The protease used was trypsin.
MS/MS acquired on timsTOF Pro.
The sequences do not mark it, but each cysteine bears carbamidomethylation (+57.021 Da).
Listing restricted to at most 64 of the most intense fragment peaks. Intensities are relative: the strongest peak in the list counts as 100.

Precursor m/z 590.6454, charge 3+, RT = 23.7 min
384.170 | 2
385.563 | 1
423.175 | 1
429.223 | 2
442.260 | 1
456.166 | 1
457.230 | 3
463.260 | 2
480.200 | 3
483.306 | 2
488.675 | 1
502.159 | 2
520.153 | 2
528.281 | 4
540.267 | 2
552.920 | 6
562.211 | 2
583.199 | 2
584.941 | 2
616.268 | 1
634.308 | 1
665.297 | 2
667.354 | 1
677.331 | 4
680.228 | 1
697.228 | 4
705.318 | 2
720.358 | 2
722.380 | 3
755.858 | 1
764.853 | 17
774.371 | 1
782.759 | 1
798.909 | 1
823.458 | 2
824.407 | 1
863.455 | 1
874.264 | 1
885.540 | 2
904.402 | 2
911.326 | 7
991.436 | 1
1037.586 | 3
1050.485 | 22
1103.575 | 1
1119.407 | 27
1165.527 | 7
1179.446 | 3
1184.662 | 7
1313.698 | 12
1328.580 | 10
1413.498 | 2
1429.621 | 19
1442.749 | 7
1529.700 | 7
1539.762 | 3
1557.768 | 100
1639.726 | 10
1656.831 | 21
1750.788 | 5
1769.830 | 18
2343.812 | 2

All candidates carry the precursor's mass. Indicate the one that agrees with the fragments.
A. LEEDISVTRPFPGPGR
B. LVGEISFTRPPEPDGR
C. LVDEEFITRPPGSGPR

C, i.e. LVDEEFITRPPGSGPR.

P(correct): 0.99
Fragment annotation:
* 1557.768 = y14
* 1656.831 = y15
* 1313.698 = y12
* 1184.662 = y11
* 1442.749 = y13
* 1539.762 = y14-H2O
* 1037.586 = y10
* 457.230 = b4
* 823.458 = y8
* 1103.575 = b9
* 667.354 = y7